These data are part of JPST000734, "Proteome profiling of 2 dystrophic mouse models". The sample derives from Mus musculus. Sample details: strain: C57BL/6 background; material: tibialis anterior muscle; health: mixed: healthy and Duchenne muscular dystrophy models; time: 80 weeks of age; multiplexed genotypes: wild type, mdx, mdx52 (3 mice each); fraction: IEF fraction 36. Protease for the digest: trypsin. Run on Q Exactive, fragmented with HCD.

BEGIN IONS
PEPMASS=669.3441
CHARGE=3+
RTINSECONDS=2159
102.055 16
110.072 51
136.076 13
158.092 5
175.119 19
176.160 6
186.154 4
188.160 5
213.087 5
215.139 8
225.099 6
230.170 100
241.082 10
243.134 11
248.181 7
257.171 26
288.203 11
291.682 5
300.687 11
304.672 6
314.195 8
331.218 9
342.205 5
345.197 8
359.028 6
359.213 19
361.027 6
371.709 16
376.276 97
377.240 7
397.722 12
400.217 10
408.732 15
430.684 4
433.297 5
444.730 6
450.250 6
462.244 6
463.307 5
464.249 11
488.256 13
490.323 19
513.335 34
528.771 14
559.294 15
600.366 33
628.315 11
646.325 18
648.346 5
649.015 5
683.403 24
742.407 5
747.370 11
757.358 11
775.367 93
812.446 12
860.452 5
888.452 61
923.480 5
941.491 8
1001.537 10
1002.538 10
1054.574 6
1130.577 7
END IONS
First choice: [+229.1629]-EEASEILEEM[+15.9949]SHK[+229.1629], very strong
PTMs: a TMT 6/10/11-plex tag on the N-terminus, oxidation on M10 and a TMT 6/10/11-plex tag on K13; Precursor mass error: +1.2 ppm; From protein: Dihydroxyacetone phosphate acyltransferase (Gnpat, P98192); Location: 100-112; Protein's organism: Mus musculus; Residues whose order the peaks leave open: E9-M10
Fragment annotation: 376.28 is y1; 513.34 is y2; 257.17 is y2^2; 600.37 is y3; 300.69 is y3^2; 359.21 is b1; 488.26 is b2; 559.29 is b3; 646.33 is b4; 775.37 is b5; 888.45 is b6; 1001.54 is b7; 1130.58 is b8; 291.68 is y3-H2O^2; 683.40 is y4-CH4SO; 812.45 is y5-CH4SO; 941.49 is y6-CH4SO; 1054.57 is y7-CH4SO; 628.32 is b4-H2O; 757.36 is b5-H2O; 331.22 is a1; 747.37 is a5; 860.45 is a6; 215.14 is internal EI-CO; 225.10 is internal SH; 243.13 is internal EI; 102.06 is E immonium; 110.07 is H immonium; 230.17 is cleaved tag; 1002.54 is b7 isotope